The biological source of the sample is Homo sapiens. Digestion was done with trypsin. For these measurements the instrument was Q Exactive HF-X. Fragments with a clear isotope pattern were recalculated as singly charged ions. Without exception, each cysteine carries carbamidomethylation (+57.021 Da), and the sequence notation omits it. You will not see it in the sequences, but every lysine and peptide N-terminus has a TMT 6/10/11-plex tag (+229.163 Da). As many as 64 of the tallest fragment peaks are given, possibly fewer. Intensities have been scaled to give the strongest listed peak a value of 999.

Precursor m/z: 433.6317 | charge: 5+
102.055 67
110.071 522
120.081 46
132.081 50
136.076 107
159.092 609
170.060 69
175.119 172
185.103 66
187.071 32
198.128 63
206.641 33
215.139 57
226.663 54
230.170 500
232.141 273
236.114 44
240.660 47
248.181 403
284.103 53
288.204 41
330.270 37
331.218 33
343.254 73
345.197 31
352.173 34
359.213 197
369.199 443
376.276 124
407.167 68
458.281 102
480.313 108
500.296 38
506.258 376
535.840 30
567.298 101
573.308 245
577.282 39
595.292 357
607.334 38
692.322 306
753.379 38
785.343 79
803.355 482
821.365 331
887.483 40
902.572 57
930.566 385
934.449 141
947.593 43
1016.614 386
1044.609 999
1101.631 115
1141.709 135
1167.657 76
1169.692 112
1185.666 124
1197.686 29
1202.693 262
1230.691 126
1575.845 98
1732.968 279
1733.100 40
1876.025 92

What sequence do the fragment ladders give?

Precursor: m/z 433.6317; charge: 5+; neutral mass: 2163.122 Da.

y ladder (C-terminus first), start = water + proton (19.018):
y1 175.119: +156.101 = R
y2 232.141: +57.022 = G
y3 369.199: +137.058 = H
y4 506.258: +137.059 = H
y ion 692.322: +186.064 = a gap, perhaps W, or A + D, or E + G
y ion 821.365: +129.043 = E
y ion 934.449: +113.084 = L/I
Last y ion to MH+: 1229.68 = a gap, not read here

b-ion series, N-terminus onward, starting at 1.007 (a proton):
b1 359.213: +358.206 = E with the terminal +229.16
b2 458.281: +99.068 = V
b3 573.308: +115.027 = D
b4 930.566: +357.258 = K(+229.16)
b5 1044.609: +114.043 = N
b6 1230.691: +186.082 = W

These singly charged ions give only part of the sequence: EVDKNWLE[gap 186.064]HHGR. Mass does not tell L from I, so L stands for either.

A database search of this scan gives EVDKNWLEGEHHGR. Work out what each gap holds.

The gap of 186.064 is GE, calculated 186.064.
The peptide's calculated mass is 2163.123 Da.

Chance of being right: 0.99
Ions assigned:
- y1, 175.119
- y2, 232.141
- y3, 369.199
- y3(2+), 185.103
- y4, 506.258
- y6, 692.322
- y7, 821.365
- y8, 934.449
- b1, 359.213
- b2, 458.281
- b3, 573.308
- b4, 930.566
- b5, 1044.609
- b6, 1230.691
- y3-NH3, 352.173
- y7-H2O, 803.355
- b6-NH3(2+), 607.334
- a1, 331.218
- a4, 902.572
- a5, 1016.614
- a6, 1202.693
- int. EG, 187.071
- immonium E, 102.055
- immonium H, 110.071
- immonium W, 159.092
- whole tag, 230.170